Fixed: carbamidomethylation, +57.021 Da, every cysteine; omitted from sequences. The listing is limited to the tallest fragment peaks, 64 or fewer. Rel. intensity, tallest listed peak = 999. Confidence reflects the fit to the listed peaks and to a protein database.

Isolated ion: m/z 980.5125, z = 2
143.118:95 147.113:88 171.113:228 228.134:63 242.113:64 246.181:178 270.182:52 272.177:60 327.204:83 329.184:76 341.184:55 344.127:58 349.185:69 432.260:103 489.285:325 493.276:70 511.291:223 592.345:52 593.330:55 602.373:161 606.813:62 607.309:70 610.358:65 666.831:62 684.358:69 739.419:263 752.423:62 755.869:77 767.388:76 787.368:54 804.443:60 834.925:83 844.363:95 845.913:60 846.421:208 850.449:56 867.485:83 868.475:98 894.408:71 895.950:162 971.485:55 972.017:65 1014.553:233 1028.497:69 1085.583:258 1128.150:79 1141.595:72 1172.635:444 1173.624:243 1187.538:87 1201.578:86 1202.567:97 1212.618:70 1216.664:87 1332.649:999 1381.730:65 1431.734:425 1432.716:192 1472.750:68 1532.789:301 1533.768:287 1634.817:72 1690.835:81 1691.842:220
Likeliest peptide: GLVGTTVCSAFQHLGWVK
Probability: 99%
PTMs: only the fixed ones
Elemental formula: C89H138N24O24S
Calculated monoisotopic mass: 1959.0037 Da
Precursor error: +3.5 ppm
Matched intensity: 57%
Organism: Homo sapiens
Measured neutral mass: 1959.010 Da
Order not fixed by the main ion series: G1-L2
Assigned peaks:
  147.113 y1
  246.181 y2
  432.260 y3
  489.285 y4
  602.373 y5
  739.419 y6
  867.485 y7
  1014.553 y8
  1085.583 y9
  1172.635 y10
  1332.649 y11
  666.831 y11(2+)
  1431.734 y12
  1532.789 y13
  1690.835 y15
  845.913 y15(2+)
  171.113 b2
  270.182 b3
  327.204 b4
  850.449 y7-NH3
  511.291 b6-H2O
  610.358 b7-H2O
  755.869 b15-H2O(2+)
  143.118 a2

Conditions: Sample origin: Homo sapiens. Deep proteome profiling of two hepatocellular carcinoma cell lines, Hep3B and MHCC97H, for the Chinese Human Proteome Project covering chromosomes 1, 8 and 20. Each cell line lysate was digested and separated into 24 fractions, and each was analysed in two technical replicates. Recorded for this sample: run type: fraction series; strain: Hep3B; material: cells; health: hepatocellular carcinoma; method: Q Exactive, data-dependent LC-MS/MS; fraction: fraction 22. MS/MS fragmentation: HCD.